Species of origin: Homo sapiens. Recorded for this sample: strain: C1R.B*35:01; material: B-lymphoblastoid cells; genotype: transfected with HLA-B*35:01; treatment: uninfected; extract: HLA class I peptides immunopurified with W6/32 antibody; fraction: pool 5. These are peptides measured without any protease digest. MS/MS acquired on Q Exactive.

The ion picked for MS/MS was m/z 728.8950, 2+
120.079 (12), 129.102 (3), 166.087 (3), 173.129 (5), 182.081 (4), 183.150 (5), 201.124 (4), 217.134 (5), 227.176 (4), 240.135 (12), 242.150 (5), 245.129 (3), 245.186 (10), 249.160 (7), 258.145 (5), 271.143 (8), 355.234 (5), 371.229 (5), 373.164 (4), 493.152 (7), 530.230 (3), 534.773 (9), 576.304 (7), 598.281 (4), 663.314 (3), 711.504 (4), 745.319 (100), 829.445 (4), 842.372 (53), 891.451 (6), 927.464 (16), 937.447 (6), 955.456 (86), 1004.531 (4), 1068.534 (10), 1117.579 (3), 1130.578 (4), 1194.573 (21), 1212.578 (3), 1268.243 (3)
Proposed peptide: M(+15.99)PVGETNPLIGSLL
Match confidence: strong
Calculated monoisotopic mass: 1455.7643 Da
Mass error: +7.6 ppm
Cleavages seen: 6 of 13
Explained peaks:
m/z 173.13: internal SL-CO
m/z 201.12: internal SL
m/z 227.18: y2-H2O
m/z 240.14: internal IGS-H2O
m/z 245.19: y2
m/z 258.15: internal IGS
m/z 371.23: y4-H2O
m/z 530.23: b5
m/z 598.28: internal PVGETN
m/z 745.32: b7
m/z 842.37: b8
m/z 927.46: a9
m/z 937.45: b9-H2O
m/z 955.46: b9
m/z 1068.53: b10
m/z 1194.57: b12-H2O